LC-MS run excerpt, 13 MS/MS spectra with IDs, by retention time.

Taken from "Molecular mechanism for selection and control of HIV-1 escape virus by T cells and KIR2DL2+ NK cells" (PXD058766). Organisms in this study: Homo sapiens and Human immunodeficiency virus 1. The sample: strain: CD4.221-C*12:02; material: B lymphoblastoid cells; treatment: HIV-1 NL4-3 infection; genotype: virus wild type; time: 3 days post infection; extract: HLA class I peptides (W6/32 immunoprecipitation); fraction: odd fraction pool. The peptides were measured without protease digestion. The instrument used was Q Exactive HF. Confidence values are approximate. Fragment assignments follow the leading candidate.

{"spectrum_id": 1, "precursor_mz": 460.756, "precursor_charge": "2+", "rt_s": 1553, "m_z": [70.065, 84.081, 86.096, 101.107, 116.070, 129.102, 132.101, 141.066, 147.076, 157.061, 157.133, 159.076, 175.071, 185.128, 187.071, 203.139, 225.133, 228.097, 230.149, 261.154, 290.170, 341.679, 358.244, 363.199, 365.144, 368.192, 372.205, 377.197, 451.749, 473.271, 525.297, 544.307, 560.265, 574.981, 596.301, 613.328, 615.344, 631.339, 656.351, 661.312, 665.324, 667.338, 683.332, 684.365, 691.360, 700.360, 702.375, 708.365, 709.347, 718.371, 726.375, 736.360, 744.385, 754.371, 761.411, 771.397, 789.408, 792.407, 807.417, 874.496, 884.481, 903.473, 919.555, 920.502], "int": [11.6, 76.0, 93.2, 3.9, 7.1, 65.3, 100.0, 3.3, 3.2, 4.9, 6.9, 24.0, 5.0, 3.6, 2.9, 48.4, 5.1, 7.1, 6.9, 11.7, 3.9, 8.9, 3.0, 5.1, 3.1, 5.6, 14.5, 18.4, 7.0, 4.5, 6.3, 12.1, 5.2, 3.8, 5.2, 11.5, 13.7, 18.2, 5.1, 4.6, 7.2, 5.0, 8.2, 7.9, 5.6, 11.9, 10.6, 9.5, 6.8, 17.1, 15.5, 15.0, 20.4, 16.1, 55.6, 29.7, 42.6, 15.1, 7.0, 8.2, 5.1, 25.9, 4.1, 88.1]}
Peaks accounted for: 132.10 (y1 +L), 203.14 (y2 +A), 290.17 (y3 +S), 691.36 (y7), 792.41 (y8 +T), 230.15 (b2 +KT), 358.24 (b3 +K), 473.27 (b4 +D), 544.31 (b5 +A), 631.34 (b6 +S), 718.37 (b7 +S), 789.41 (b8 +A), 185.13 (y2-H2O), 613.33 (b6-H2O), 700.36 (b7-H2O), 771.40 (b8-H2O), 101.11 (a1), 761.41 (a8), 451.75 (p-H2O++), 920.50 (p), 141.07 (int. AS-H2O), 147.08 (int. SS-CO), 157.06 (int. SS-H2O), 159.08 (int. AS), 175.07 (int. SS), 187.07 (int. DA), 84.08 (immonium K-NH3), 86.10 (immonium L/I)
Ranking:
1) KTKDASSAL (99%)
Elemental formula: C38H69N11O15 | Protein's organism: Homo sapiens | Observed mass: 919.497 Da

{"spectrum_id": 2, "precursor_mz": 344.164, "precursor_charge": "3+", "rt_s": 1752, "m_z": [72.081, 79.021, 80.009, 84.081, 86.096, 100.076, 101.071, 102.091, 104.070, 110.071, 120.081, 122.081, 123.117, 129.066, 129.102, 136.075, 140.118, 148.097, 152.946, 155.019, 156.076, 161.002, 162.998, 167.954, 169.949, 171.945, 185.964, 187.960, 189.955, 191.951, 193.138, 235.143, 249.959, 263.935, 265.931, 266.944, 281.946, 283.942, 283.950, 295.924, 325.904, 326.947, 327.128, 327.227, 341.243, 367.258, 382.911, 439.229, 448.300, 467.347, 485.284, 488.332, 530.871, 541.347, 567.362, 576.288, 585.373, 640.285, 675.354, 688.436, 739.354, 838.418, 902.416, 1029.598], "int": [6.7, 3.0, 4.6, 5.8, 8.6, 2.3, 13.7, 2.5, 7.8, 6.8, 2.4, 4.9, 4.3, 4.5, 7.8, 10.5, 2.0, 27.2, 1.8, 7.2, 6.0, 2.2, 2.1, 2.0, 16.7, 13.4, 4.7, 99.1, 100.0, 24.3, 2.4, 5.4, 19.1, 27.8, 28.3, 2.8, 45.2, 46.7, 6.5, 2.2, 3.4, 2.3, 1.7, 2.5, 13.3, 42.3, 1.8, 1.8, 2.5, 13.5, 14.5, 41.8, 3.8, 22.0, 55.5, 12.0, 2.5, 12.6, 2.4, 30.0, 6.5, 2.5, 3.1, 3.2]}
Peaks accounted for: 156.08 (y1 +H), 640.29 (y5), 739.35 (y6 +V), 902.42 (y7 +Y), 129.07 (b2 +GA), 439.23 (y4-CH4SO), 576.29 (y5-CH4SO), 675.35 (y6-CH4SO), 838.42 (y7-CH4SO), 101.07 (a2), 72.08 (immonium V), 110.07 (immonium H), 136.08 (immonium Y)
Ranking:
1) GAYVHM(ox)VTH (90%)
Elemental formula: C45H67N13O13S | Protein's organism: Homo sapiens | Observed mass: 1029.470 Da

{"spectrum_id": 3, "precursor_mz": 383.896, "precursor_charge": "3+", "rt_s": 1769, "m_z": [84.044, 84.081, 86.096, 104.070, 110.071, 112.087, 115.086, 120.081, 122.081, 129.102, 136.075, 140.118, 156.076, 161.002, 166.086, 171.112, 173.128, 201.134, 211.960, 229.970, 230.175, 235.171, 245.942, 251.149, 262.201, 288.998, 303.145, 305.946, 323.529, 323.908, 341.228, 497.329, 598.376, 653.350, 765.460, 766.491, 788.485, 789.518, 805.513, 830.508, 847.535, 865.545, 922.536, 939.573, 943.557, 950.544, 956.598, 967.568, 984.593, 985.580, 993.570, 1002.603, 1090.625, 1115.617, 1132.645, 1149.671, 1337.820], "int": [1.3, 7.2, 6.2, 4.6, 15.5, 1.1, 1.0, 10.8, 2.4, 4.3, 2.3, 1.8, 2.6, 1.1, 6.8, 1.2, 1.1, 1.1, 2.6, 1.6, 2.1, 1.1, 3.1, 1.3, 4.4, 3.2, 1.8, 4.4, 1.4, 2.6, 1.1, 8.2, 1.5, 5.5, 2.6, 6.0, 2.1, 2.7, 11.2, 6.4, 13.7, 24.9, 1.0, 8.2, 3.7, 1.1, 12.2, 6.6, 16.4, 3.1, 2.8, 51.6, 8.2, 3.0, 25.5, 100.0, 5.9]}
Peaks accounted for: 166.09 (y1 +F), 303.15 (y2 +H), 653.35 (y5 +PPR), 922.54 (y7 +IR), 993.57 (y8 +A), 341.23 (b3 +RAI), 497.33 (b4 +R), 847.54 (b7 +PPR), 984.59 (b8 +H), 830.51 (b7-NH3), 967.57 (b8-NH3), 956.60 (a8), 1149.67 (p), 86.10 (immonium L/I), 110.07 (immonium H), 112.09 (immonium R-NH3), 120.08 (immonium F)
Ranking:
1) RAIRPPRHF (99%)
Elemental formula: C52H84N20O10 | Protein's organism: Homo sapiens | Observed mass: 1148.666 Da

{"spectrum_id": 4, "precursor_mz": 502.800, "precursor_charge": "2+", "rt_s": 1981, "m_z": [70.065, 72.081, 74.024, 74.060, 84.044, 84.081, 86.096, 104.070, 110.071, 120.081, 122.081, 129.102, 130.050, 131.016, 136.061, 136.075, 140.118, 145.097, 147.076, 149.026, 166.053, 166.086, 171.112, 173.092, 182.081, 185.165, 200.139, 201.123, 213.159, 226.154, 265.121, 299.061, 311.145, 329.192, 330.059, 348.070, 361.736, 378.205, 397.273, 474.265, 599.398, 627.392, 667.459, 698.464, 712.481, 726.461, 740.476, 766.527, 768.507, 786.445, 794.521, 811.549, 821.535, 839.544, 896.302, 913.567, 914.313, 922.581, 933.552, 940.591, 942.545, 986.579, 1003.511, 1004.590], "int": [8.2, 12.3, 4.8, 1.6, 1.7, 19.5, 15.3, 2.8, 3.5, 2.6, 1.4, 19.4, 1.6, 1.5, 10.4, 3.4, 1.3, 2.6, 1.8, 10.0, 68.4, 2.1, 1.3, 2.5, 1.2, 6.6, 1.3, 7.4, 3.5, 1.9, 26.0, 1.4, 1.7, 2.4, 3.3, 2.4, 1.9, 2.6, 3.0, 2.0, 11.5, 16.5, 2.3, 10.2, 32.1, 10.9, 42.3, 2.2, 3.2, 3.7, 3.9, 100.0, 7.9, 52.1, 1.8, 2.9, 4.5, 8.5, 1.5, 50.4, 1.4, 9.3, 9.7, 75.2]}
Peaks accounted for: 166.05 (y1 +M(ox)), 265.12 (y2 +V), 378.21 (y3 +L), 933.55 (y8), 173.09 (b2 +AT), 329.19 (b3 +R), 627.39 (b6 +KGI), 740.48 (b7 +L), 839.54 (b8 +V), 201.12 (y2-CH4SO), 768.51 (y7-CH4SO), 361.74 (b7-H2O++), 821.54 (b8-H2O), 145.10 (a2), 599.40 (a6), 712.48 (a7), 811.55 (a8), 1004.59 (p), 72.08 (immonium V), 74.06 (immonium T), 84.08 (immonium K-NH3), 86.10 (immonium L/I)
Ranking:
1) ATRKGILVM(ox) (99%)
Elemental formula: C43H81N13O12S | Protein's organism: Homo sapiens | Observed mass: 1003.585 Da

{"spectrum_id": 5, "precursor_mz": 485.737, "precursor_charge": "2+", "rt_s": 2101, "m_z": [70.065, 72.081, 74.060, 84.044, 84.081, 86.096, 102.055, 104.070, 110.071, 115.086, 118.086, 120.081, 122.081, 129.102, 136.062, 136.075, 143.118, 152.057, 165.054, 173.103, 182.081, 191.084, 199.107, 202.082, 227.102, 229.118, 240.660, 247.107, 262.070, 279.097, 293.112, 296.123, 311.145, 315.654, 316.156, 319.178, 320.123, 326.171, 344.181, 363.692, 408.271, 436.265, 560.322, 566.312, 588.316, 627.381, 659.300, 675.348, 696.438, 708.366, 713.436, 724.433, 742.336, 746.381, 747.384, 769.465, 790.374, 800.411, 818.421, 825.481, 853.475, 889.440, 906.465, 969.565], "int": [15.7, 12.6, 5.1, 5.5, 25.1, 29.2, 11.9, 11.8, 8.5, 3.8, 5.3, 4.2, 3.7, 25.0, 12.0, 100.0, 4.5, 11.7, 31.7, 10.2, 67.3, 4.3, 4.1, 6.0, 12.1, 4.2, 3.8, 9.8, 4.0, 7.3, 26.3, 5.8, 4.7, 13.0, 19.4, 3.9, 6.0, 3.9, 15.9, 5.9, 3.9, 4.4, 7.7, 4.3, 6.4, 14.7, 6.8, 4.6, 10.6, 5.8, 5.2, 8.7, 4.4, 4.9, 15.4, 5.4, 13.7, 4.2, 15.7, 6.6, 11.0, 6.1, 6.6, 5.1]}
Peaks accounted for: 182.08 (y1 +Y), 296.12 (y2 +N), 588.32 (b6), 675.35 (b7 +S), 279.10 (y2-NH3), 229.12 (b5-H2O++), 191.08 (a2), 319.18 (a3), 560.32 (a6), 84.08 (immonium K-NH3), 86.10 (immonium L/I), 136.08 (immonium Y)
Ranking:
1) M(ox)AKAGLSNY (90%)
Elemental formula: C41H67N11O14S | Protein's organism: Homo sapiens | Observed mass: 969.459 Da

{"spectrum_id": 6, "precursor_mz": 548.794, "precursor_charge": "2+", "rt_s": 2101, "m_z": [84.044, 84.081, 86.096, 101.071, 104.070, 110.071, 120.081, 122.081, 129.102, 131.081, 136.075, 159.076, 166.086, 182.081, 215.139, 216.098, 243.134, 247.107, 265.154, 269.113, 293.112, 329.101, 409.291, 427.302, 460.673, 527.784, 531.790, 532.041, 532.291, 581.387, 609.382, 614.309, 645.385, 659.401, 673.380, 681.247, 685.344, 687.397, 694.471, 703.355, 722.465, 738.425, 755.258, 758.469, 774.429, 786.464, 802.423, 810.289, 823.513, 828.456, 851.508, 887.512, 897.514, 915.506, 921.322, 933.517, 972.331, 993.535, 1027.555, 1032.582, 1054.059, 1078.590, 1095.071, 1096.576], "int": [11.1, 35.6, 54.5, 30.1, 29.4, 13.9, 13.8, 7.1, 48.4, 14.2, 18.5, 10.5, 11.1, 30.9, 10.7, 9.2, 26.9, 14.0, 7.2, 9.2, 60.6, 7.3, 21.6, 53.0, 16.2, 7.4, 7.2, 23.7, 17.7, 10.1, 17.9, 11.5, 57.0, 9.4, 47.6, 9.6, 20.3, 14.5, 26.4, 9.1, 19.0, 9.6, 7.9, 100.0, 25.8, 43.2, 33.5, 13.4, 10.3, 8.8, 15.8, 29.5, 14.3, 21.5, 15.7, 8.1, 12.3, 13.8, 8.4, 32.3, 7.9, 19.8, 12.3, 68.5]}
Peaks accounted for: 182.08 (y1 +Y), 673.38 (b6), 786.46 (b7 +I), 915.51 (b8 +E), 293.11 (y2-H2O), 243.13 (b4-H2O++), 609.38 (b6-CH4SO), 722.47 (b7-CH4SO), 851.51 (b8-CH4SO), 897.51 (b8-H2O), 645.39 (a6), 758.47 (a7), 887.51 (a8), 1096.58 (p), 84.04 (immonium E-H2O), 84.08 (immonium K-NH3), 86.10 (immonium L/I), 136.08 (immonium Y)
Ranking:
1) RAKM(ox)AVIEY (90%)
Elemental formula: C48H81N13O14S | Protein's organism: Homo sapiens | Observed mass: 1095.573 Da

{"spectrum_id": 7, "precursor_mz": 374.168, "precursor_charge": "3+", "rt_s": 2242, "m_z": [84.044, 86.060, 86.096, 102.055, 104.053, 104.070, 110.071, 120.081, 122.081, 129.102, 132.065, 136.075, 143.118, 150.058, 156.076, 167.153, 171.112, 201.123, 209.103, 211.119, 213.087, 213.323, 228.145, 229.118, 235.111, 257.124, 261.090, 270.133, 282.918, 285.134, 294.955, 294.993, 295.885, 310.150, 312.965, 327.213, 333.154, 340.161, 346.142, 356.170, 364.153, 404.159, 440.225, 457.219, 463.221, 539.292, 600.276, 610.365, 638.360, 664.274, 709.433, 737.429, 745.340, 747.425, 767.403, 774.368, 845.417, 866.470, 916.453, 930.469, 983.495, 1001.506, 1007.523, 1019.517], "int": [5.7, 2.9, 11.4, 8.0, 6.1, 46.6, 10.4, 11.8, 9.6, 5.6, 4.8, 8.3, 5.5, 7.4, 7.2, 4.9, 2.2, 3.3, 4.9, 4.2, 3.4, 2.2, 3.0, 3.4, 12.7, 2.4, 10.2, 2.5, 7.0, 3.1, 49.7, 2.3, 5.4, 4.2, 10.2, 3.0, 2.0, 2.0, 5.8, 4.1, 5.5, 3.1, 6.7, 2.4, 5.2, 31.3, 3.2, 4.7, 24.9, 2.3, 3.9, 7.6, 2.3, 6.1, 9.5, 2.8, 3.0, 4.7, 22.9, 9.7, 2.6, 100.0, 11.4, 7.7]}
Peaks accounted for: 156.08 (y1 +H), 257.12 (y2 +T), 404.16 (y3 +M(ox)), 664.27 (y5 +PY), 310.15 (b3 +TAH), 457.22 (b4 +F), 340.16 (y3-CH4SO), 600.28 (y5-CH4SO), 104.05 (immonium M), 110.07 (immonium H), 120.08 (immonium F), 136.08 (immonium Y)
Ranking:
1) TAHFPYM(ox)TH (90%)
Elemental formula: C51H69N13O14S | Protein's organism: Homo sapiens | Observed mass: 1119.482 Da

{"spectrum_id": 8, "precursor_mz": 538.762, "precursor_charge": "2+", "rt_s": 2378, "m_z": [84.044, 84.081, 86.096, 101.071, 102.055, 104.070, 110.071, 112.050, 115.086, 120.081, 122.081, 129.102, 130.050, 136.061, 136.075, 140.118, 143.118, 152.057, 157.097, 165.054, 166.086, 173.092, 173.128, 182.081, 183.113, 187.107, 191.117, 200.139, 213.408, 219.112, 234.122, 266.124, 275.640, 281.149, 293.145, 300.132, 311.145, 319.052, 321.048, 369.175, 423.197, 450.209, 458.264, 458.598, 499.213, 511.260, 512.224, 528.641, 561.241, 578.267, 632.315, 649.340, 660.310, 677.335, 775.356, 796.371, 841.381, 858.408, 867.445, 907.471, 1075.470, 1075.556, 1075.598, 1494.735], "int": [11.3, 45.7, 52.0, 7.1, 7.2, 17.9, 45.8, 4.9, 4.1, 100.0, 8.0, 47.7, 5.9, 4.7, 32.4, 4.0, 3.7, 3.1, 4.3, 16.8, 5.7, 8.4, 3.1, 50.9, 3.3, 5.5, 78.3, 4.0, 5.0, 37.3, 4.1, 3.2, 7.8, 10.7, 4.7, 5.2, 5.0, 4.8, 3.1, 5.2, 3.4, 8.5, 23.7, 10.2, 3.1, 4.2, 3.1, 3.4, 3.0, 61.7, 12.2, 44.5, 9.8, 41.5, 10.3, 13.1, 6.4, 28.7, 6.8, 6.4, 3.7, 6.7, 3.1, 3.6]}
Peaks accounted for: 182.08 (y1 +Y), 281.15 (y2 +V), 858.41 (y7), 219.11 (b2 +FA), 796.37 (b7), 841.38 (y7-NH3), 191.12 (a2), 266.12 (int. HQ), 450.21 (int. PSHQ), 578.27 (int. PSHQQ), 677.34 (int. PSHQQV), 84.04 (immonium Q-NH3), 101.07 (immonium Q), 110.07 (immonium H), 120.08 (immonium F), 136.08 (immonium Y)
Ranking:
1) FAPSHQQVY (85%)
2) something else (15%)
Elemental formula: C50H69N13O14 | Protein's organism: Homo sapiens | Observed mass: 1075.509 Da

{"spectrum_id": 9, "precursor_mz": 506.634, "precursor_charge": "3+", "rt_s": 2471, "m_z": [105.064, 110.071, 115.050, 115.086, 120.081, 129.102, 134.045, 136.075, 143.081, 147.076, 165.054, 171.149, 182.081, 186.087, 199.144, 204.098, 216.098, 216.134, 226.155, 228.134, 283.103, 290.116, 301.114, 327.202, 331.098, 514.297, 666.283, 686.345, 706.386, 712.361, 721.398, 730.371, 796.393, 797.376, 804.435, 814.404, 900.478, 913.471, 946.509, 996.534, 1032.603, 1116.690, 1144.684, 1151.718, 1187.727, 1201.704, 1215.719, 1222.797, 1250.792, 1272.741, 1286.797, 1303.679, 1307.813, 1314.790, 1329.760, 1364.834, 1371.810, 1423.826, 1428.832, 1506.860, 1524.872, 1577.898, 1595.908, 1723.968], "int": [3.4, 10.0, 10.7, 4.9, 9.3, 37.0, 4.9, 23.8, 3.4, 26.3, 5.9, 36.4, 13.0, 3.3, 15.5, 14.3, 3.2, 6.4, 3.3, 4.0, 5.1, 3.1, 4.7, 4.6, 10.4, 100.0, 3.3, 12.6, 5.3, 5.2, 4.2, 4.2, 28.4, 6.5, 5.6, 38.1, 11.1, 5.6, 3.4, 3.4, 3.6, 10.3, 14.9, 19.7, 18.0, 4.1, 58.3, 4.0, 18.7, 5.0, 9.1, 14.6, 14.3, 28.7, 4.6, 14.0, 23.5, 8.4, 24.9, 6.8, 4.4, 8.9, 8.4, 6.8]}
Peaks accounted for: 147.08 (y2 +GA), 204.10 (y3 +G), 216.13 (b2 +SK), 1144.68 (b10), 1215.72 (b11 +A), 1314.79 (b12 +V), 1371.81 (b13 +G), 1428.83 (b14 +G), 186.09 (y3-H2O), 327.20 (b3-NH3), 1151.72 (b11-CH4SO), 1250.79 (b12-CH4SO), 1307.81 (b13-CH4SO), 1364.83 (b14-CH4SO), 1116.69 (a10), 1187.73 (a11), 1286.80 (a12), 228.13 (int. AVG)
Ranking:
1) SKKLTGRLM(ox)LAVGGA (90%)
Elemental formula: C65H120N20O19S | Protein's organism: Homo sapiens | Observed mass: 1516.880 Da

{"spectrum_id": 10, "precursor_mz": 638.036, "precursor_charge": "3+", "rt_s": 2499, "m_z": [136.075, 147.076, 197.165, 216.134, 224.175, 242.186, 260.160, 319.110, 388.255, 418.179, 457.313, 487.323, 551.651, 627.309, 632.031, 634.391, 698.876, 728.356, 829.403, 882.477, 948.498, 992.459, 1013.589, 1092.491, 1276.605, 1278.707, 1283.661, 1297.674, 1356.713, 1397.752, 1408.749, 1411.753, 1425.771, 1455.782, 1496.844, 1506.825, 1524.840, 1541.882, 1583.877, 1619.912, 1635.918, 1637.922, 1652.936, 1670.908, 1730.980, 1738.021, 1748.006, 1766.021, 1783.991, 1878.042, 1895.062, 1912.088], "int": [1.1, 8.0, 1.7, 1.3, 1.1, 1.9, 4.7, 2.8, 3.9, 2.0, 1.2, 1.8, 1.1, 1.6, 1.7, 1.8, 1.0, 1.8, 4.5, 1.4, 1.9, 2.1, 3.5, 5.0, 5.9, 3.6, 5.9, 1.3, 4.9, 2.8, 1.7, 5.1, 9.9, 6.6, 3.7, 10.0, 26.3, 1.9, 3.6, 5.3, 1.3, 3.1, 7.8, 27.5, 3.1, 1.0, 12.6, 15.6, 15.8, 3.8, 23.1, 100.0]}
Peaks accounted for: 147.08 (y1 +Q), 260.16 (y2 +I), 388.26 (y3 +K), 487.32 (y4 +V), 634.39 (y5 +F), 1356.71 (y10), 1455.78 (y11 +V), 1583.88 (y12 +K), 1670.91 (y13 +S), 1783.99 (y14 +L), 242.19 (b2 +KL), 457.31 (b4 +SK), 1013.59 (b8), 1278.71 (b10 +QH), 1425.77 (b11 +F), 1524.84 (b12 +V), 1652.94 (b13 +K), 1766.02 (b14 +I), 882.48 (y7-NH3), 224.18 (b2-H2O), 1408.75 (b11-NH3), 1506.83 (b12-H2O), 1635.92 (b13-NH3), 1748.01 (b14-H2O), 1496.84 (a12), 1738.02 (a14), 632.03 (p-H2O+++), 1912.09 (p), 216.13 (int. SK)
Ranking:
1) KLSKVWRDQHFVKIQ (99%)
Elemental formula: C89H142N26O21 | Protein's organism: Homo sapiens | Observed mass: 1911.086 Da

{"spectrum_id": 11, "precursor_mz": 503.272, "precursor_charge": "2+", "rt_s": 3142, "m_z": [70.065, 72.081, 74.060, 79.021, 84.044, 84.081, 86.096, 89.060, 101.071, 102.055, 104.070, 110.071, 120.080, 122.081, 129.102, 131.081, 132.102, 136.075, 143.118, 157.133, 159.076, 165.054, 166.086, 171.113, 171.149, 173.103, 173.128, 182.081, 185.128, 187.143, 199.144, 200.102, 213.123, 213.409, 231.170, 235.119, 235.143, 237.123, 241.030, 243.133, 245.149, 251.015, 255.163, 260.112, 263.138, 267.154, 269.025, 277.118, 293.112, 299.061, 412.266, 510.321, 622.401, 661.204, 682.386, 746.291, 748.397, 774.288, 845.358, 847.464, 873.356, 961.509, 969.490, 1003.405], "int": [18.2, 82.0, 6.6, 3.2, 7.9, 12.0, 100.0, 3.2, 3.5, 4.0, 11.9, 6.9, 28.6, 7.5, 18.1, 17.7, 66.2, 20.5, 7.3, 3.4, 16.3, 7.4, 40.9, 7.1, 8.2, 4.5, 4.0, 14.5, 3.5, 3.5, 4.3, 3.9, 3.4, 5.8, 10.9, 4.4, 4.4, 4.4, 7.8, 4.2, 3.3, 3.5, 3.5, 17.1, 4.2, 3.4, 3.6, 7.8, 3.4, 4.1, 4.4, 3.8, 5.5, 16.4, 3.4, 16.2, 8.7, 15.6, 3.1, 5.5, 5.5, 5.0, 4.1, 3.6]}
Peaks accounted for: 166.09 (y1 +F), 748.40 (y6), 847.46 (y7 +V), 159.08 (b2 +SA), 277.12 (y2-H2O), 131.08 (a2), 143.12 (int. AV-CO), 171.11 (int. AV), 243.13 (int. LE), 70.07 (immonium P), 72.08 (immonium V), 84.04 (immonium E-H2O), 86.10 (immonium L/I), 102.06 (immonium E), 120.08 (immonium F)
Ranking:
1) SAVSRPLEF (85%)
2) something else (15%)
Elemental formula: C45H72N12O14 | Protein's organism: Homo sapiens | Observed mass: 1004.529 Da

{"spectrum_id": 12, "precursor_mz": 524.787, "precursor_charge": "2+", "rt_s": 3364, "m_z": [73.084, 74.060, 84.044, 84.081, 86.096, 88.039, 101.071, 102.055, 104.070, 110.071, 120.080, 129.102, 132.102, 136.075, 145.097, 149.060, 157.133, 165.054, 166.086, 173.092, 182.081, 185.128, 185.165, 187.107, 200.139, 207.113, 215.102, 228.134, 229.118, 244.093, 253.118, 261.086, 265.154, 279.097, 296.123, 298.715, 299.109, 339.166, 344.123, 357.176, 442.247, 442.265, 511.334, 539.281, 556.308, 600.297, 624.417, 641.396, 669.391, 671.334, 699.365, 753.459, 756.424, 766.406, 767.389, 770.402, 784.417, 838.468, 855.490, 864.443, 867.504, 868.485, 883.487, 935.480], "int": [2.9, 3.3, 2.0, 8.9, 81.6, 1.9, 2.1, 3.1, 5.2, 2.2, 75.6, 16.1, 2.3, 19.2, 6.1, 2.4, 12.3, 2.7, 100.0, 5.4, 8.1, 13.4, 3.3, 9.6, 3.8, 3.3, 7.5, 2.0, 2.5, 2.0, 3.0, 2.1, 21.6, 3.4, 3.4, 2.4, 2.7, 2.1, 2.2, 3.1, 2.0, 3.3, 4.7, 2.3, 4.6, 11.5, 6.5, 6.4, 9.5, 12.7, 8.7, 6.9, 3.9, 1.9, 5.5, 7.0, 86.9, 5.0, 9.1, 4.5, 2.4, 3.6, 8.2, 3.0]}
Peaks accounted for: 166.09 (y1 +F), 265.15 (y2 +V), 864.44 (y7), 935.48 (y8 +A), 185.13 (b2 +IA), 442.27 (b4 +KE), 556.31 (b5 +N), 669.39 (b6 +L), 784.42 (b7 +D), 883.49 (b8 +V), 442.25 (b8++), 539.28 (b5-NH3), 766.41 (b7-H2O), 767.39 (b7-NH3), 157.13 (a2), 641.40 (a6), 756.42 (a7), 855.49 (a8), 187.11 (int. DV-CO), 200.14 (int. AK), 215.10 (int. DV), 228.13 (int. NL), 229.12 (int. LD), 244.09 (int. EN), 339.17 (int. ENL-H2O), 357.18 (int. ENL), 84.04 (immonium E-H2O), 84.08 (immonium K-NH3), 86.10 (immonium L/I), 88.04 (immonium D), 102.06 (immonium E), 120.08 (immonium F)
Ranking:
1) IAKENLDVF (99%)
Elemental formula: C48H77N11O15 | Protein's organism: Homo sapiens | Observed mass: 1047.559 Da

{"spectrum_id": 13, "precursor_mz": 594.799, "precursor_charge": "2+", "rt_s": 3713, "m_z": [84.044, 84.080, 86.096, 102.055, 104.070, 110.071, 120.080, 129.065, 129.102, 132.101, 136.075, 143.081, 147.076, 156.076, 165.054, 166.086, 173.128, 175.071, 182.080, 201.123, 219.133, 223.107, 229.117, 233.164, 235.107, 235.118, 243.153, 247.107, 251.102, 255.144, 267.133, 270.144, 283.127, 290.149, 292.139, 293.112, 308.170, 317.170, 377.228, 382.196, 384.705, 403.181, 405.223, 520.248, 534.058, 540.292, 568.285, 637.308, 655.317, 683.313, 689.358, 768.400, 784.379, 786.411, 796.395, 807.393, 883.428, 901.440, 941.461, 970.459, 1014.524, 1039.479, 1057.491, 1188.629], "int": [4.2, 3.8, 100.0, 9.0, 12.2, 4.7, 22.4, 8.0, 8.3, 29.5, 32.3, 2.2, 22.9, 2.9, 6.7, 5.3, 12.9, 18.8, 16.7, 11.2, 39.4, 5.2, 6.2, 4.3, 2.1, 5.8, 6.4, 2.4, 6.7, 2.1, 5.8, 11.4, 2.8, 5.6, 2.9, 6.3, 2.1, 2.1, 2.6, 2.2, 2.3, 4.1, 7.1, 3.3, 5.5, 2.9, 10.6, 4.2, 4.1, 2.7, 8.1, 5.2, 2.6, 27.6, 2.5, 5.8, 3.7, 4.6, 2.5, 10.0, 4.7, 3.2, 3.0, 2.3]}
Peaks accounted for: 132.10 (y1 +L), 219.13 (y2 +S), 382.20 (y3 +Y), 689.36 (y6 +HGL), 786.41 (y7 +P), 901.44 (y8 +D), 1014.52 (y9 +I), 175.07 (b2 +SS), 403.18 (b4 +ID), 807.39 (b8), 970.46 (b9 +Y), 1057.49 (b10 +S), 201.12 (y2-H2O), 768.40 (y7-H2O), 384.71 (y7-H2O++), 883.43 (y8-H2O), 270.14 (b3-H2O), 1039.48 (b10-H2O), 520.25 (b10-H2O++), 147.08 (a2), 223.11 (int. YS-CO), 229.12 (int. ID), 235.12 (int. PH), 251.10 (int. YS), 292.14 (int. PHG), 308.17 (int. HGL), 405.22 (int. PHGL), 568.29 (int. PHGLY), 655.32 (int. PHGLYS), 86.10 (immonium L/I), 110.07 (immonium H), 136.08 (immonium Y)
Ranking:
1) SSIDPHGLYSL (99%)
Elemental formula: C53H81N13O18 | Protein's organism: Homo sapiens | Observed mass: 1187.583 Da